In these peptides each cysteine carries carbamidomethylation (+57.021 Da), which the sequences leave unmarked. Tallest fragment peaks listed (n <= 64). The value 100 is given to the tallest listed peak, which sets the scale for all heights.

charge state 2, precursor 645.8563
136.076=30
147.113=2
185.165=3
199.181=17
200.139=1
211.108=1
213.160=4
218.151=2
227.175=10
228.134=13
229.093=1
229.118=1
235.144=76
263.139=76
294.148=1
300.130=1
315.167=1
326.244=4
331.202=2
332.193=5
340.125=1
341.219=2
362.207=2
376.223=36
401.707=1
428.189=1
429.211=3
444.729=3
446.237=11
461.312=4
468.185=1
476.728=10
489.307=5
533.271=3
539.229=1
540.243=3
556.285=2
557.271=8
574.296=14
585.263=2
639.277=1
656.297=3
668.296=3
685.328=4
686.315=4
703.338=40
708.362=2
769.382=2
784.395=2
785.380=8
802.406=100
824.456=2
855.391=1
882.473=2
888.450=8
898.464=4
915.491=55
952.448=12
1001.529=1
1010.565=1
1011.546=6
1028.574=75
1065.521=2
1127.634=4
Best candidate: YVLIVEQNNAK [99%]
Elemental formula: C58H95N15O18
Monoisotopic mass: 1289.6980 Da
Explained intensity: 88%
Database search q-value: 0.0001
Measured neutral mass: 1289.698 Da
Explained peaks: imm Y 136.076, y(1) 147.113, internal VL-CO 185.165, internal LI-CO 199.181, y(2)-H2O 200.139, internal VE-H2O 211.108, internal VL 213.160, y(2) 218.151, internal LI 227.175, internal NN 229.093, internal VE 229.118, a(2) 235.144, b(2) 263.139, internal NNA 300.130, y(3)-NH3 315.167, internal VLI 326.244, y(3) 332.193, b(3) 376.223, y(7)^2 401.707, internal QNNA 428.189, y(4)-NH3 429.211, y(4) 446.237, a(4) 461.312, b(4) 489.307, y(5)-NH3 557.271, y(5) 574.296, y(6)-H2O 685.328, y(6)-NH3 686.315, y(6) 703.338, y(7)-H2O 784.395, y(7)-NH3 785.380, y(7) 802.406, y(8)-NH3 898.464, y(8) 915.491, y(9)-H2O 1010.565, y(9)-NH3 1011.546, y(9) 1028.574, y(10) 1127.634

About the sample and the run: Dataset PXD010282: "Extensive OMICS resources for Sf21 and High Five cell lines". Species listed for the study: Spodoptera frugiperda and Trichoplusia ni. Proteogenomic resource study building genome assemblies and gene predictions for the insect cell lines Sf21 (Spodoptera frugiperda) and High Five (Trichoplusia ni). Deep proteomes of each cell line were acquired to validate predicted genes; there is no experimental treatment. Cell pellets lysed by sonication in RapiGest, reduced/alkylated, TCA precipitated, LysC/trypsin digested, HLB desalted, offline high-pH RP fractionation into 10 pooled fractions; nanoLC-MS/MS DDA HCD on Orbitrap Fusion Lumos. Sample conditions: strain: High Five; material: cells; extract: tryptic peptides, high pH reversed-phase prefractionated; method: MaxQuant Andromeda peak list, HCD FTMS. Proteolytic enzyme: trypsin. Charge deconvolution was applied to those fragments whose charge was readable.